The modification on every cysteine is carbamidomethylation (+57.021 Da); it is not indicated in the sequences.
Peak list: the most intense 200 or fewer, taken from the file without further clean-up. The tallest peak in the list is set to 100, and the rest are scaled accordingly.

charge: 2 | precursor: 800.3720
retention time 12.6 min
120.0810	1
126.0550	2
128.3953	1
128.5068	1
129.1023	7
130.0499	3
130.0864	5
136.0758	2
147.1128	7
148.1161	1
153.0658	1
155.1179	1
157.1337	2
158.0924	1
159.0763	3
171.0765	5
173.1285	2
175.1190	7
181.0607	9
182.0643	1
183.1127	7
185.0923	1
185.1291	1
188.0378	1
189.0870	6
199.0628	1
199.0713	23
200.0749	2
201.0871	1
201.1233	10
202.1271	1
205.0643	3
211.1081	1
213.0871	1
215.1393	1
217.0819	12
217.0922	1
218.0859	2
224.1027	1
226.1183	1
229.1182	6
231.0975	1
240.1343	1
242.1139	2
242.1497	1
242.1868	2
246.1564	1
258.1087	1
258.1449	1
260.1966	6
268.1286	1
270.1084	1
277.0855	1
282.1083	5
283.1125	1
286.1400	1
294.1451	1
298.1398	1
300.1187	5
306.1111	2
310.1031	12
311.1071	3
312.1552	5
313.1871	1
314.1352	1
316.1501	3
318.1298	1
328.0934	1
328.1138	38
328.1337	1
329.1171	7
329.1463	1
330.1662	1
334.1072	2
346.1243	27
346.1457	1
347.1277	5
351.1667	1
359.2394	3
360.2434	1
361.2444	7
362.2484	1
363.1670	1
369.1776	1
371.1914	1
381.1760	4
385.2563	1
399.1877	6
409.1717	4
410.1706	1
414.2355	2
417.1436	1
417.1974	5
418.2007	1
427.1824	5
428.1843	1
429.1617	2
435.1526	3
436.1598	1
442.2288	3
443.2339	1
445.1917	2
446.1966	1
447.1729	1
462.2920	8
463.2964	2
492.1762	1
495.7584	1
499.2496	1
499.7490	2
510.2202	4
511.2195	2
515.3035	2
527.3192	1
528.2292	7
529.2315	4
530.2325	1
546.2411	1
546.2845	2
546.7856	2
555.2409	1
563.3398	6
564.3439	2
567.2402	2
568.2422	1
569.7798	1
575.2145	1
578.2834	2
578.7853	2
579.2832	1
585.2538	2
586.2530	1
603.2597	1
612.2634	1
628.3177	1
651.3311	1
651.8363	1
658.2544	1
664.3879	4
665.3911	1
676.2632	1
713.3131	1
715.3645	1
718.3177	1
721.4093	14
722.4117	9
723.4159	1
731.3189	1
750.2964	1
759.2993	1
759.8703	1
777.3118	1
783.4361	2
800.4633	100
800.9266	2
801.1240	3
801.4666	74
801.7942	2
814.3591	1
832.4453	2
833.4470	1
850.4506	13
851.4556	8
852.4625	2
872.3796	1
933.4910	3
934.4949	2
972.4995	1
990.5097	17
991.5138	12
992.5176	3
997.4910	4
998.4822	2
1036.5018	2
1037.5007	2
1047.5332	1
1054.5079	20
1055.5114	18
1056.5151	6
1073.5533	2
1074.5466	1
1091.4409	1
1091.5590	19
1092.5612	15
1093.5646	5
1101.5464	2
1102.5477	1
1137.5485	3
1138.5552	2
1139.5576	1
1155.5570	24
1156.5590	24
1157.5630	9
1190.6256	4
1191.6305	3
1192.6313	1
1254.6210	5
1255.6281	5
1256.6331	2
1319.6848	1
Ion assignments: 147.1128 -> y1; 260.1966 -> y2; 361.2444 -> y3; 462.2920 -> y4; 563.3398 -> y5; 664.3879 -> y6; 721.4093 -> y7; 850.4506 -> y8; 997.4910 -> y9; 499.2496 -> y9^2+; 1054.5079 -> y10; 1155.5570 -> y11; 578.2834 -> y11^2+; 1254.6210 -> y12; 217.0819 -> b2; 346.1243 -> b3; 445.1917 -> b4; 546.2411 -> b5; 603.2597 -> b6; 750.2964 -> b7; 129.1023 -> y1-H2O; 130.0864 -> y1-NH3; 242.1868 -> y2-H2O; 832.4453 -> y8-H2O; 933.4910 -> y9-CH4SO; 990.5097 -> y10-CH4SO; 1036.5018 -> y10-H2O; 1091.5590 -> y11-CH4SO; 1137.5485 -> y11-H2O; 546.2845 -> y11-CH4SO^2+; 1190.6256 -> y12-CH4SO; 199.0713 -> b2-H2O; 328.1138 -> b3-H2O; 427.1824 -> b4-H2O; 528.2292 -> b5-H2O; 585.2538 -> b6-H2O; 189.0870 -> a2; 318.1298 -> a3; 417.1974 -> a4; 159.0763 -> int. TG; 173.1285 -> int. VT-CO; 183.1127 -> int. VT-H2O; 201.1233 -> int. VT; 205.0643 -> int. GM[Oxidation]; 211.1081 -> int. EV-H2O; 215.1393 -> int. TL; 229.1182 -> int. EV; 240.1343 -> int. VTG-H2O; 258.1449 -> int. VTG; 277.0855 -> int. M[Oxidation]E; 298.1398 -> int. SEV-H2O; 306.1111 -> int. TGM[Oxidation]; 312.1552 -> int. EVT-H2O; 316.1501 -> int. SEV; 330.1662 -> int. EVT; 334.1072 -> int. GM[Oxidation]E; 435.1526 -> int. TGM[Oxidation]E; 148.1161 -> y1 M+1; 200.0749 -> b2-H2O M+1; 202.1271 -> int. VT M+1; 218.0859 -> b2 M+1; 329.1171 -> b3-H2O M+1; 347.1277 -> b3 M+1; 362.2484 -> y3 M+1; 418.2007 -> a4 M+1; 428.1843 -> b4-H2O M+1; 436.1598 -> int. TGM[Oxidation]E M+1; 446.1966 -> b4 M+1; 463.2964 -> y4 M+1; 529.2315 -> b5-H2O M+1; 530.2325 -> b5-H2O M+2; 546.7856 -> y11-CH4SO^2+ M+1; 564.3439 -> y5 M+1; 578.7853 -> y11^2+ M+1; 579.2832 -> y11^2+ M+2; 586.2530 -> b6-H2O M+1; 665.3911 -> y6 M+1; 722.4117 -> y7 M+1; 723.4159 -> y7 M+2; 833.4470 -> y8-H2O M+1; 851.4556 -> y8 M+1; 852.4625 -> y8 M+2; 934.4949 -> y9-CH4SO M+1; 991.5138 -> y10-CH4SO M+1; 992.5176 -> y10-CH4SO M+2; 1037.5007 -> y10-H2O M+1; 1055.5114 -> y10 M+1; 1056.5151 -> y10 M+2; 1092.5612 -> y11-CH4SO M+1; 1093.5646 -> y11-CH4SO M+2; 1138.5552 -> y11-H2O M+1; 1139.5576 -> y11-H2O M+2; 1156.5590 -> y11 M+1; 1157.5630 -> y11 M+2; 1191.6305 -> y12-CH4SO M+1; 1192.6313 -> y12-CH4SO M+2; 1255.6281 -> y12 M+1; 1256.6331 -> y12 M+2
Suggested sequence: ESEVTGM[Oxidation]EGTTTTLK
P(correct): 0.90
Could also be: none close
Modified residues: oxidation on M7; Monoisotopic mass: 1598.7345 Da; Share of listed intensity explained: 61%; Backbone bonds with an ion: 13 of 14; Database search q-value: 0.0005; Source protein: DUF1934 domain-containing protein (Cthe_1936, A3DGS5); Residues: 44-58; Precursor neutral mass: 1598.729 Da; Residues the ladder does not order: E1-S2

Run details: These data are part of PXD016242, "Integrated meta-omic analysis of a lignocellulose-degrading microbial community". The peptides result from digestion with trypsin. Peptides were fragmented with HCD and the spectra were recorded on Q Exactive.